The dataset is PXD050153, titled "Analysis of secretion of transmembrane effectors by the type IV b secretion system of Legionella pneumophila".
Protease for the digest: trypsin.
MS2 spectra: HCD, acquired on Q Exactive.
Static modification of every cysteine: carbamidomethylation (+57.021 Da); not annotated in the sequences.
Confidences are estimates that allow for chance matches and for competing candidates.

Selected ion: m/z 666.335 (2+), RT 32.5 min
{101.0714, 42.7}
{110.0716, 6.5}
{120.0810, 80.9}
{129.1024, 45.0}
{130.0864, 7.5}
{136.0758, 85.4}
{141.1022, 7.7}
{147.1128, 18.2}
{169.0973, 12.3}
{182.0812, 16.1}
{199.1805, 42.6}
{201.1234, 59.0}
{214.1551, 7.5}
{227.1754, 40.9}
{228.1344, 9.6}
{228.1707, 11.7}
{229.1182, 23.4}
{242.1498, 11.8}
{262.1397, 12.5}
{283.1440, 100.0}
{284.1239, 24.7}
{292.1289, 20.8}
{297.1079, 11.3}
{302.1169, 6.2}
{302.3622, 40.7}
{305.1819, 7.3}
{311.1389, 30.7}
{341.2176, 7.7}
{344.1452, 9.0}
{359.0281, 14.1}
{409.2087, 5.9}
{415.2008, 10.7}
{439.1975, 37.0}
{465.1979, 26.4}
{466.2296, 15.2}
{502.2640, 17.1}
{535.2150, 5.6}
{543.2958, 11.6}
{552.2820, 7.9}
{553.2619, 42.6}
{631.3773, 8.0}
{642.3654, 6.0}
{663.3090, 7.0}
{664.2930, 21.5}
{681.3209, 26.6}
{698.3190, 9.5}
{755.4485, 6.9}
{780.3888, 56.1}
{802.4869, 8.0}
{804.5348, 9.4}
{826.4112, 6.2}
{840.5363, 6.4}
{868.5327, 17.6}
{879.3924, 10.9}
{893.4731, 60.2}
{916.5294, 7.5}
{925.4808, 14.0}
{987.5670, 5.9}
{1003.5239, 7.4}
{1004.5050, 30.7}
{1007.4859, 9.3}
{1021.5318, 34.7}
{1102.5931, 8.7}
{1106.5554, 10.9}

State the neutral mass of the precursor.
1330.655 Da, the result of (m/z minus 1.00728) times 2.

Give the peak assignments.
ion	m/z
y1+	147.1128
y2+	262.1397
y3+	409.2087
y4+	466.2296
y5+	553.2619
y6+	681.3209
y7+	780.3888
y8+	893.4731
y9+	1021.5318
b2+	311.1389
b3+	439.1975
b4+	552.2820
y1-H2O+	129.1024
y1-NH3+	130.0864
y6-H2O+	663.3090
y6-NH3+	664.2930
y9-H2O+	1003.5239
y9-NH3+	1004.5050
y9-H2O++	502.2640
a2+	283.1440
int. QL-CO	214.1551
int. VQ	228.1344
int. QL	242.1498
int. YQ	292.1289
int. QLV	341.2176
immonium Q	101.0714
immonium F	120.0810
immonium Y	136.0758

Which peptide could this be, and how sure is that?
FYQLVQSGFDK, 99%

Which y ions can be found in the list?
y1, y2, y3, y4, y5, y6, y7, y8 and y9.

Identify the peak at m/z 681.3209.
m/z: 681.3209 | Ion: y6+ | Description: the last 6 residues (QSGFDK), charge 1+

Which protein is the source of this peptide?
Alpha-2-macroglobulin (JBJ86_02540, A0AAN5T038), residues 1772 to 1782 (not unique: other genes encoding it, 3).

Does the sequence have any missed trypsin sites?
Count: 0.